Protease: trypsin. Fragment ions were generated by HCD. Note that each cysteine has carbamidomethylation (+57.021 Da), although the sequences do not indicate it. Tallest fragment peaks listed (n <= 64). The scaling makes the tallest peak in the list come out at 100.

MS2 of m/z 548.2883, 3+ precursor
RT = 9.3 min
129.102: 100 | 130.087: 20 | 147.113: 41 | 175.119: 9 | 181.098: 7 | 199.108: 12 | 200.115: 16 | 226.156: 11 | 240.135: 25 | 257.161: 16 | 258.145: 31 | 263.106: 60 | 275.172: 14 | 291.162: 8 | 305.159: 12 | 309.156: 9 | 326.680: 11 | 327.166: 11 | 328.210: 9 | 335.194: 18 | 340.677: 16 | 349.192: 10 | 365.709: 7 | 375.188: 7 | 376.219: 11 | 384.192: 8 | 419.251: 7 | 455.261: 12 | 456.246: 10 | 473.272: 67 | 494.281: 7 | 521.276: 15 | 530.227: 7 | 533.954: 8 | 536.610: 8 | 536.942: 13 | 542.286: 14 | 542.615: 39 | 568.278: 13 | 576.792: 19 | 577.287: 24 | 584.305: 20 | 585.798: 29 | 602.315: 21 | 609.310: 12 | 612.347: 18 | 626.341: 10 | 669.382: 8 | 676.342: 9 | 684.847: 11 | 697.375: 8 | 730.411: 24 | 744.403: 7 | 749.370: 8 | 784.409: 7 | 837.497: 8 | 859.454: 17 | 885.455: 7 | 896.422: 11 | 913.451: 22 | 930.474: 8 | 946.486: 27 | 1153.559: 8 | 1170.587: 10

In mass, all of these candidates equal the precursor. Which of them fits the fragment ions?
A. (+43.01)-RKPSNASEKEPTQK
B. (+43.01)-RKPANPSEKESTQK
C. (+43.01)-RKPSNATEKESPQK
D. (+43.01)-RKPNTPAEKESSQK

Option A, (+43.01)-RKPSNASEKEPTQK.

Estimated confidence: very strong
Peak annotations: 129.102: y1-H2O, 130.087: y1-NH3, 147.113: y1, 181.098: int. PT-H2O, 199.108: int. PT, 200.115: b1, 226.156: int. KP, 257.161: y2-H2O, 258.145: y2-NH3, 275.172: y2, 305.159: b5-NH3^2+, 309.156: int. PTQ-H2O, 327.166: int. PTQ, 328.210: b2, 340.677: b6-NH3^2+, 349.192: b6^2+, 365.709: y6^2+, 376.219: y3, 384.192: b7-NH3^2+, 455.261: y4-H2O, 456.246: y4-NH3, 473.272: y4, 494.281: b4-H2O, 521.276: b9^2+, 542.286: precursor-H2O^3+, 542.615: precursor-NH3^3+, 576.792: b10-H2O^2+, 577.287: b10-NH3^2+, 584.305: y5-H2O, 585.798: b10^2+, 602.315: y5, 609.310: b5-NH3, 626.341: b5, 669.382: a6, 684.847: b12^2+, 697.375: b6, 730.411: y6, 784.409: b7, 859.454: y7, 885.455: a8, 896.422: b8-NH3, 913.451: b8, 946.486: y8, 1153.559: b10-NH3, 1170.587: b10